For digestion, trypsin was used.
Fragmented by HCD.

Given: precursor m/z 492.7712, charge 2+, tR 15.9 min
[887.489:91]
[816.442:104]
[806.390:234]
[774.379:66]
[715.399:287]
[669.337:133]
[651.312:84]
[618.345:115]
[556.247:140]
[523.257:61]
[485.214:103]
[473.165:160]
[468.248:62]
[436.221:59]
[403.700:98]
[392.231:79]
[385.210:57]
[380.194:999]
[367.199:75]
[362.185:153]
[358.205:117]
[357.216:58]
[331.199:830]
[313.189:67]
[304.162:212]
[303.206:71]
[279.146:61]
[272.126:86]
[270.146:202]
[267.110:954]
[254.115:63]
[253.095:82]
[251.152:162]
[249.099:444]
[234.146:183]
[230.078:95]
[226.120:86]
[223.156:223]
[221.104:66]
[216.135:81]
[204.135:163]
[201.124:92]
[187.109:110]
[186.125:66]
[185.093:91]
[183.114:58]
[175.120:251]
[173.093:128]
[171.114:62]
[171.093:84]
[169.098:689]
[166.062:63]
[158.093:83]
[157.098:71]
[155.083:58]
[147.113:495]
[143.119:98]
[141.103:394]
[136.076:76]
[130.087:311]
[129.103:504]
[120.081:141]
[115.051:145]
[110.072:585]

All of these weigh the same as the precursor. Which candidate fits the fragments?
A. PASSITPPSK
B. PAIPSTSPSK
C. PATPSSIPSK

C, i.e. PATPSSIPSK. Matched ions (b and y): 6 for A, 6 for B and 11 for C.

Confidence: very strong, 99%
Peaks accounted for: 147.11 y1 | 234.15 y2 | 331.20 y3 | 618.35 y6 | 715.40 y7 | 358.21 y7++ | 816.44 y8 | 887.49 y9 | 169.10 b2 | 270.15 b3 | 367.20 b4 | 129.10 y1-H2O | 130.09 y1-NH3 | 216.14 y2-H2O | 313.19 y3-H2O | 436.22 b5-H2O | 523.26 b6-H2O | 141.10 a2 | 254.12 internal PSS-H2O | 272.13 internal PSS | 385.21 internal PSSI